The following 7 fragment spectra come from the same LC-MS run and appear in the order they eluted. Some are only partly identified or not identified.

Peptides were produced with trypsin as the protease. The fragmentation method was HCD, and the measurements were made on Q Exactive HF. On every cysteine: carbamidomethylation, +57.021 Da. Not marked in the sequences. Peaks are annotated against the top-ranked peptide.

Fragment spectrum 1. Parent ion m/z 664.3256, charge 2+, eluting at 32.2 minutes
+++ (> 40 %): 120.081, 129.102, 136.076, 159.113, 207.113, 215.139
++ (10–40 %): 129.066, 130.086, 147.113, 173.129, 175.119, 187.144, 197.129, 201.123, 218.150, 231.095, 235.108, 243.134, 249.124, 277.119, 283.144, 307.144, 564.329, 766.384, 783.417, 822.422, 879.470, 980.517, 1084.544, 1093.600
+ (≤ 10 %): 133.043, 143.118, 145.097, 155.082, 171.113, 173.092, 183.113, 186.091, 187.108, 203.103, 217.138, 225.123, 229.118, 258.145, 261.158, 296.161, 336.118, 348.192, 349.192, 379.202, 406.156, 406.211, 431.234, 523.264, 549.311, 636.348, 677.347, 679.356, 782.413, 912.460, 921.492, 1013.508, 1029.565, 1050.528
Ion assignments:
mz,ion
147.113,y1 +K
218.150,y2 +A
349.192,y3 +M
549.311,y5 +TV
822.422,y7 +CL
921.492,y8 +V
1050.528,y9 +E
277.119,b2 +FE
129.102,y1-18
130.086,y1-17
201.123,y2-17
431.234,y4-17
249.124,a2
120.081,F immonium
133.043,C(cam) immonium
Potential peptides:
1. FEEVCLTVMAK as its M+1 isotope (prob. 99%)
Modified residues: only the fixed ones
Monoisotopic mass: 1325.6359 Da

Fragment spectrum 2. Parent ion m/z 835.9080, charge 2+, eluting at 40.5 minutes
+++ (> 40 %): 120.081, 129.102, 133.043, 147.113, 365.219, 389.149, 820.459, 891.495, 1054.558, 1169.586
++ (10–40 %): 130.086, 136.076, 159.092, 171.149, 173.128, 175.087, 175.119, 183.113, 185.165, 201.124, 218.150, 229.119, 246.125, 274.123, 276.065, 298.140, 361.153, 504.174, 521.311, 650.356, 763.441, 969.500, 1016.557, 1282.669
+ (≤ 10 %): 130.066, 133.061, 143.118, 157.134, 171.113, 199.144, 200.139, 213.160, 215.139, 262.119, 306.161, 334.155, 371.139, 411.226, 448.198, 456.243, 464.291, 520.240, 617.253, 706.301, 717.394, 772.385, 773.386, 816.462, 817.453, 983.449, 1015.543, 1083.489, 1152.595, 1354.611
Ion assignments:
mz,ion
147.113,y1 +K
218.150,y2 +A
1015.543,y9
1152.595,y10 +H
334.155,b2 +FW
448.198,b3 +N
983.449,b8
1354.611,b11 +LEE
129.102,y1-18
130.086,y1-17
200.139,y2-18
201.124,y2-17
306.161,a2
120.081,F immonium
159.092,W immonium
Potential peptides:
1. FWNAHNNVLEEVAK (prob. 90%)
Modified residues: none
Monoisotopic mass: 1669.8213 Da
Mass error: -11.8 ppm
Termini: one end was not made by the enzyme

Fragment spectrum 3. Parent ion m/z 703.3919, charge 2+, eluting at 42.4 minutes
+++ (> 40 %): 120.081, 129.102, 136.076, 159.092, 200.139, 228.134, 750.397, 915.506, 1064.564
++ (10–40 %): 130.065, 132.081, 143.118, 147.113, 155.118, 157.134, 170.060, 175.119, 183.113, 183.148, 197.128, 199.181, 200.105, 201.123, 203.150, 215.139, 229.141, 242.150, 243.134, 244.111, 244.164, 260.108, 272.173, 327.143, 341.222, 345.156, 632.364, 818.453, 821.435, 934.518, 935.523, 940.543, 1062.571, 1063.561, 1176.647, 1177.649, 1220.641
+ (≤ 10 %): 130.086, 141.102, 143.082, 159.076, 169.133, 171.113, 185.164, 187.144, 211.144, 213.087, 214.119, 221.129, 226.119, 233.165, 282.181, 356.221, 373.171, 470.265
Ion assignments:
mz,ion
175.119,y1 +R
750.397,y6
821.435,y7 +A
934.518,y8 +I
1063.561,y9 +E
1176.647,y10 +I
228.134,b2 +NI
341.222,b3 +I
470.265,b4 +E
200.139,a2
282.181,internal IAP
356.221,internal IIE
136.076,Y immonium
229.141,b2 M+1
935.523,y8 M+1
1064.564,y9 M+1
1177.649,y10 M+1
Potential peptides:
1. NIIEIAPLAYMR as its M+2 isotope (prob. 99%)
Modified residues: none
Monoisotopic mass: 1402.7643 Da

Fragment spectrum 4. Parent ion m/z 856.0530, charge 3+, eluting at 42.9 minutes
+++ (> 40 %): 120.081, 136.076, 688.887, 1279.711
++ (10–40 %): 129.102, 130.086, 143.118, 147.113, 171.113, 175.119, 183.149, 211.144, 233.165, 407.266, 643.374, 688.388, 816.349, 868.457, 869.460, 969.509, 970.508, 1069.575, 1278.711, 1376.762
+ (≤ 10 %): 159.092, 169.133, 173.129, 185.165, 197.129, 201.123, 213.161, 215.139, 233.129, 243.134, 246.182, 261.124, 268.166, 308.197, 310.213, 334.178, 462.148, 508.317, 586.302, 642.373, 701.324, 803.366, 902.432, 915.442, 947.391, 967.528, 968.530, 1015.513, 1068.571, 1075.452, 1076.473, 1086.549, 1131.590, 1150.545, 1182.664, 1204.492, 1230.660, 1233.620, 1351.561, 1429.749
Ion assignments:
mz,ion
175.119,y1 +R
586.302,y4 +TYF
701.324,y5 +D
816.349,y6 +D
947.391,y7 +M
1075.452,y8 +Q
1204.492,y9 +E
1351.561,y10 +F
171.113,b2 +AV
143.118,a2
120.081,F immonium
136.076,Y immonium
Potential peptides:
1. AVLEASEENASIFEQMDDTYFR as its M+1 isotope (prob. 90%)
Modified residues: none
Monoisotopic mass: 2564.1377 Da

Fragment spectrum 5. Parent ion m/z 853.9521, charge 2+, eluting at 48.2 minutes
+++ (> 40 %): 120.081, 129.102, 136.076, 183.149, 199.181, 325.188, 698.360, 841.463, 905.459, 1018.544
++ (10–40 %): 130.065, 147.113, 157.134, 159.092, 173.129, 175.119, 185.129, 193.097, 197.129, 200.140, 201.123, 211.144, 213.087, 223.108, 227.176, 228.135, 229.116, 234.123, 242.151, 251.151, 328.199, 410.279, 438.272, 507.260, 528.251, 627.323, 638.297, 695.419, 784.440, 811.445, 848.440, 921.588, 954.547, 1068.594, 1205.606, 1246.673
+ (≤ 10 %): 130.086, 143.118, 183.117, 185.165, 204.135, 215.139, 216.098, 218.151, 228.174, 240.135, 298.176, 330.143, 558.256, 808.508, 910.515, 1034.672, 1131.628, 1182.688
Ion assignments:
mz,ion
147.113,y1 +K
218.151,y2 +A
507.260,y5 +M[Oxidation]AA
638.297,y6 +M
848.440,y8 +PI
905.459,y9 +G
1018.544,y10 +L
1131.628,y11 +I
129.102,y1-18
130.086,y1-17
200.140,y2-18
201.123,y2-17
784.440,y8-64
841.463,y9-64
954.547,y10-64
330.143,b3-18
558.256,b5-17
223.108,a2
298.176,internal SPL
325.188,internal PLN
438.272,internal PLNI
136.076,Y immonium
Potential peptides:
1. YSPLNILGPIMM[Oxidation]AAAK as its M+1 isotope (prob. 70%)
2. YSPLN[Deamidated]ILGPIMM[Oxidation]AAAK (prob. 25%)
Deamidation and a 13C precursor both add about 1 Da.

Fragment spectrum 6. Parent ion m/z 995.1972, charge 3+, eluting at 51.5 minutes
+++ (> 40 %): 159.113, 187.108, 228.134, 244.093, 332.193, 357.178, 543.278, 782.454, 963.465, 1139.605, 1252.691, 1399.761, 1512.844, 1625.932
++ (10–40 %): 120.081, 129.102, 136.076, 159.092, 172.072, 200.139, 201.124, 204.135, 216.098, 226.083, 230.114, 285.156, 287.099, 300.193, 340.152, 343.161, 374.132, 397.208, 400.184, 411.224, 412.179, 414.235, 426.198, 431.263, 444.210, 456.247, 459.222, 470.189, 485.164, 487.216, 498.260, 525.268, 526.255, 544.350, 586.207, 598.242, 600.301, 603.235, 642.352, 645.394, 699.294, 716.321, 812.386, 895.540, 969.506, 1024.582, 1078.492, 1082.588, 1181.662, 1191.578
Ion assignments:
mz,ion
204.135,y2 +GK
332.193,y4 +GA
431.263,y5 +V
544.350,y6 +L
645.394,y7 +T
782.454,y8 +H
895.540,y9 +I
1024.582,y10 +E
1139.605,y11 +D
1252.691,y12 +I
1399.761,y13 +F
1512.844,y14 +L
1625.932,y15 +I
187.108,b2 +SV
300.193,b3 +I
414.235,b4 +N
543.278,b5 +E
642.352,b6 +V
129.102,y1-18
397.208,b4-17
525.268,b5-18
526.255,b5-17
159.113,a2
172.072,internal GN
200.139,internal IN-28
201.124,internal VT
216.098,internal QS
226.083,internal NE-18
228.134,internal IN
230.114,internal TQ
244.093,internal NE
285.156,internal GNI
287.099,internal DGN
343.161,internal NEV
357.178,internal INE
374.132,internal SDGN
400.184,internal DGNI
444.210,internal NEVT
456.247,internal VINE
120.081,F immonium
Potential peptides:
1. SVINEVTQSDGNIILFIDEIHTLVGAGK as its M+1 isotope (prob. 98%)
Modified residues: none
Monoisotopic mass: 2981.5710 Da

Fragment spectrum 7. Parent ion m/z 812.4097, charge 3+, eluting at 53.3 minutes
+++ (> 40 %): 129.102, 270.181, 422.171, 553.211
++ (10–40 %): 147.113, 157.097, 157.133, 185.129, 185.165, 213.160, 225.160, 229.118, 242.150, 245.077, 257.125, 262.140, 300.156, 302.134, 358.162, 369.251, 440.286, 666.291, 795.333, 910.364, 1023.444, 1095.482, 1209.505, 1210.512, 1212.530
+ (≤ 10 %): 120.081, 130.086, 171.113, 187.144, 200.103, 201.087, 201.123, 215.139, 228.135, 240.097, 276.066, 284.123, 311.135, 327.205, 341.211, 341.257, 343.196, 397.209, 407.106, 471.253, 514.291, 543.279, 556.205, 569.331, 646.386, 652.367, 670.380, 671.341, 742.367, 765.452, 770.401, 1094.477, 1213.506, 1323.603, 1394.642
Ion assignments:
mz,ion
147.113,y1 +K
262.140,y2 +D
422.171,y3 +C
553.211,y4 +M
666.291,y5 +I
795.333,y6 +E
910.364,y7 +D
1023.444,y8 +I
1094.477,y9 +A
1209.505,y10 +D
157.097,b2 +GV
270.181,b3 +I
369.251,b4 +V
440.286,b5 +A
569.331,b6 +E
670.380,b7 +T
130.086,y1-17
652.367,b7-18
765.452,b8-18
129.102,a2
341.257,a4
157.133,internal AL-28
171.113,internal VA
185.129,internal AL
185.165,internal VI-28
187.144,internal TL-28
200.103,internal QA
201.087,internal AE
201.123,internal LD-28
213.160,internal VI
215.139,internal TL
229.118,internal LD
242.150,internal LQ
245.077,internal DE
257.125,internal QQ
276.066,internal CD
284.123,internal AET-18
300.156,internal VAE
302.134,internal AET
343.196,internal TLQ
358.162,internal IDE
407.106,internal MCD
471.253,internal TLQQ
1095.482,y9 M+1
1210.512,y10 M+1
Potential peptides:
1. GVIVAETLQQALDAIDEIMCDK as its M+3 isotope (prob. 99%)
Modified residues: only the fixed ones
Monoisotopic mass: 2431.1975 Da